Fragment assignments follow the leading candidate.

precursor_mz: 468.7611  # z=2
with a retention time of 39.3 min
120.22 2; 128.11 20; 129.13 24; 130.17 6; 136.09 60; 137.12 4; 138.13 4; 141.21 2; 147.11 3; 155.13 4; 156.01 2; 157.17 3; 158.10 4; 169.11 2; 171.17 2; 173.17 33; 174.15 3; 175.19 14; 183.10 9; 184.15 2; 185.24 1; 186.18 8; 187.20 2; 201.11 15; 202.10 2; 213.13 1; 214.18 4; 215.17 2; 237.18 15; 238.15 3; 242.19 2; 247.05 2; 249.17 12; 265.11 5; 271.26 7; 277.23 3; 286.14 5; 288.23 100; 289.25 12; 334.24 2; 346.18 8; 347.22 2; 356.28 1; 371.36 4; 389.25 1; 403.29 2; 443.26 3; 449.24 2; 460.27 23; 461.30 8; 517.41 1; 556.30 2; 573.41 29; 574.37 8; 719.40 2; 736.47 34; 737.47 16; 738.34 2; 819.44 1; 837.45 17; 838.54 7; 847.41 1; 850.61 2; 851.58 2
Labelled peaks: 175.19 = y1, 288.23 = y2, 403.29 = y3, 460.27 = y4, 573.41 = y5, 736.47 = y6, 837.45 = y7, 201.11 = b2, 157.17 = y1-H2O, 158.10 = y1-NH3, 271.26 = y2-NH3, 443.26 = y4-NH3, 183.10 = b2-H2O, 346.18 = b3-H2O, 173.17 = a2, 449.24 = a4, 136.09 = imm Y, 461.30 = y4 13C, 574.37 = y5 13C, 737.47 = y6 13C, 838.54 = y7 13C
First choice: VTYLGDLR
Estimated confidence: 0.99
Formula: C42H69N11O13
Calculated mass: 935.5076 Da
Mass error: +0.0 ppm
Matched intensity: 69%
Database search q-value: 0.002

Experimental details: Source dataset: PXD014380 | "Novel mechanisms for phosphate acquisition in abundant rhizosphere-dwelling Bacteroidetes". Source species: Flavobacterium sp. 316. The study asks how rhizosphere Flavobacterium acquire phosphorus. The model strain Flavobacterium johnsoniae DSM2064 was grown in triplicate cultures in minimal medium with replete or deplete phosphate, and proteins were analysed by label-free shotgun proteomics. Experimental condition: strain: DSM2064 (UW101); treatment: phosphate replete; dose: 1.4 mM KH2PO4; medium: Minimal A medium with glucose. Peptides were produced with trypsin as the protease. Measurements were performed with Orbitrap Fusion ETD as the instrument. Fragment masses are of low resolution, good to about 0.5 m/z.